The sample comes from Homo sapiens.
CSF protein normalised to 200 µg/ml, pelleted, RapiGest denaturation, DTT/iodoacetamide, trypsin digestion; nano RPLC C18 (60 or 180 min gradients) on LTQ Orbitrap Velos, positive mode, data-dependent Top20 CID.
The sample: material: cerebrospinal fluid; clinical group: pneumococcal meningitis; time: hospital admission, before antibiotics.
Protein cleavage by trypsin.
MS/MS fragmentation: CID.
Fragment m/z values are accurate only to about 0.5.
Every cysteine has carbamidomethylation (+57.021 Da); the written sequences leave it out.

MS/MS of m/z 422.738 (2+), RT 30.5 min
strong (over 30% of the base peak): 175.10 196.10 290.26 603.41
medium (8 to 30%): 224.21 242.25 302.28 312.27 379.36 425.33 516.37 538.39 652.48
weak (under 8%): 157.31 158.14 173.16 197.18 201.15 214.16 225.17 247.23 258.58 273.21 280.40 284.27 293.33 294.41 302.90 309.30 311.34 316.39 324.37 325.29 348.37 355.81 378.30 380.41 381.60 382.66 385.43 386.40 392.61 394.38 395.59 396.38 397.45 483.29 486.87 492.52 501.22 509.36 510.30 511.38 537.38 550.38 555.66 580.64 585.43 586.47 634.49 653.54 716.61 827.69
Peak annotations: 158.14 -> y1-NH3, 175.10 -> y1, 214.16 -> a2, 224.21 -> b2-H2O, 242.25 -> b2, 273.21 -> y2-NH3, 290.26 -> y2, 302.28 -> y5 2+, 311.34 -> b3-H2O, 312.27 -> b3-NH3, 425.33 -> b4-NH3, 516.37 -> y4, 537.38 -> b5-H2O, 538.39 -> b5-NH3, 585.43 -> y5-H2O, 603.41 -> y5, 652.48 -> b6-H2O, 653.54 -> b6-H2O isotope, 716.61 -> y6
Candidate: QLSLLDR
Match confidence: 99%
Chemical formula: C36H65N11O12 | Explained intensity: 69% | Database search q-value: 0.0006 | Observed mass: 843.461 Da | Specificity: one end was not made by the enzyme | Order not shown by the fragments: none